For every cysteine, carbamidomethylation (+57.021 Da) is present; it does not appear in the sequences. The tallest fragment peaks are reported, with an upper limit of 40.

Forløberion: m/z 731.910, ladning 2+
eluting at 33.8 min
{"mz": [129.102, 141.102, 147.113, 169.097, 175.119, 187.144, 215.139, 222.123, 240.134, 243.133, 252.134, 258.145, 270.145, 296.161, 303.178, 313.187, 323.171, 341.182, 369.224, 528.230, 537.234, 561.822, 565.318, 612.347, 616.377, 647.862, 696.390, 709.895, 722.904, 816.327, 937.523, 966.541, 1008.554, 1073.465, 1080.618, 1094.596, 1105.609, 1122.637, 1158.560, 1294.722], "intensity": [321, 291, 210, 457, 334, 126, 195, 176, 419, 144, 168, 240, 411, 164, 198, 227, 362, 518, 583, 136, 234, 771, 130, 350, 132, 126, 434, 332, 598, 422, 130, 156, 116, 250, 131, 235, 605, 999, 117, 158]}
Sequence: APATPASATLGRPPR (90%)
Modifications: none
Monoisotopic mass: 1461.8052 Da
Explained intensity: 74%
Bonds covered: 6 of 14
Protein match: ABI gene family member 3 (ABI3, Q9P2A4)
Organism: Homo sapiens
Neutral mass: 1461.805 Da
Residues the ladder does not order: P5-R12
Identified fragments: 175.12 y1, 369.22 y3, 1122.64 y11, 561.82 y11++, 612.35 y12++, 1294.72 y13, 647.86 y13++, 696.39 y14++, 169.10 b2, 240.13 b3, 341.18 b4, 1094.60 b12, 565.32 y5-NH3, 937.52 y9-NH3, 1008.55 y10-NH3, 1105.61 y11-NH3, 222.12 b3-H2O, 323.17 b4-H2O, 141.10 a2, 313.19 a4, 722.90 parent-H2O++, 187.14 internal-TL-CO, 215.14 internal-TL, 252.13 internal-PAT-H2O, 270.15 internal-PAT

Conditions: Source species: Homo sapiens. Sample details: clinical group: histologically normal; time: adult; material: CD8+ T cells; extract: SDS-PAGE gel protein fractionation; method: gel fractionation, LTQ Orbitrap Elite; fraction: 14. Digestion protease: trypsin. Fragmentation | HCD.